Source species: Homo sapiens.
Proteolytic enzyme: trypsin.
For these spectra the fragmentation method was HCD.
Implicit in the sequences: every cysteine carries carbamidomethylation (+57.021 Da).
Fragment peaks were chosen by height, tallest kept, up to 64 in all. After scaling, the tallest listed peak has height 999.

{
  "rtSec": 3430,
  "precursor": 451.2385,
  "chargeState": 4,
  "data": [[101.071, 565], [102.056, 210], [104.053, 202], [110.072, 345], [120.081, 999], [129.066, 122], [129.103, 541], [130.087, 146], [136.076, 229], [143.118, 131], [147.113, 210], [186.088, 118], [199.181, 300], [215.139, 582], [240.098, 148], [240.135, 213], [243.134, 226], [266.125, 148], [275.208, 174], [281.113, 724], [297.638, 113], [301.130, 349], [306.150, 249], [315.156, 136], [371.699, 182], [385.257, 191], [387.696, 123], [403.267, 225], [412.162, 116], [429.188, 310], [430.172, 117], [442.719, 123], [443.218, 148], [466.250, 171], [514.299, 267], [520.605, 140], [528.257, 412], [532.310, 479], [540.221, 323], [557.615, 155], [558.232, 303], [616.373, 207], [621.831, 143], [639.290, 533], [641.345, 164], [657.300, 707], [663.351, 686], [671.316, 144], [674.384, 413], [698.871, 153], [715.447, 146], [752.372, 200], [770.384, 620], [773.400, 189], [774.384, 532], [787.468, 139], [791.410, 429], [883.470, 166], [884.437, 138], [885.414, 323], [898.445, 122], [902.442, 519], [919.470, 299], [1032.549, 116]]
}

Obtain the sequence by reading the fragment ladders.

Charge 4+ and m/z 451.2385 put the neutral mass of the precursor at 1800.925 Da.

Start at 19.018 (water plus a proton) and follow the y series from the C-terminus:
y1 147.113: +128.095 = K
y2 275.208: +128.095 = K
y3 403.267: +128.059 = Q
y4 532.310: +129.043 = E
y5 663.351: +131.041 = M
y6 791.410: +128.059 = Q
y7 919.470: +128.060 = Q
y8 1032.549: +113.079 = L/I
From the end of the y ladder to the whole peptide (MH+): 769.38 = a gap that this step does not resolve

b series | from N-terminus | start H+ (1.007):
b2 243.134: +242.127 = a gap (could be E + L/I, or K + N, in either order)
b(n) 671.316: +428.182 = a gap that this step does not resolve
b(n) 770.384: +99.068 = V
b(n) 883.470: +113.086 = L/I

Together the steps give [242.127 Da][428.182 Da]VLQQMEQKK, with each open stretch written as its mass. Any L could be I.

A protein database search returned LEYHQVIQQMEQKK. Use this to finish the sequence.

LE accounts for the 242.127 gap (calc. 242.127).
YHQ accounts for the 428.182 gap (calc. 428.181).
Calculated mass 1800.919 Da; observed 1800.925 Da.

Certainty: 99%
Ions assigned:
- 101.071: Q immonium
- 102.056: E immonium
- 104.053: M immonium
- 110.072: H immonium
- 129.103: y(1)-H2O
- 130.087: y(1)-NH3
- 136.076: Y immonium
- 147.113: y(1)
- 215.139: a(2)
- 243.134: b(2)
- 266.125: int(HQ)
- 275.208: y(2)
- 301.130: int(YH)
- 385.257: y(3)-H2O
- 387.696: y(6)-NH3^2
- 403.267: y(3)
- 412.162: int(EYH-H2O)
- 429.188: int(YHQ)
- 430.172: int(EYH)
- 466.250: y(11)^3
- 514.299: y(4)-H2O
- 520.605: y(12)^3
- 528.257: int(YHQV)
- 532.310: y(4)
- 558.232: int(EYHQ)
- 621.831: y(10)-NH3^2
- 663.351: y(5)
- 671.316: b(5)
- 698.871: y(11)^2
- 752.372: b(6)-H2O
- 770.384: b(6)
- 773.400: y(6)-H2O
- 774.384: y(6)-NH3
- 791.410: y(6)
- 883.470: b(7)
- 902.442: y(7)-NH3
- 919.470: y(7)
- 1032.549: y(8)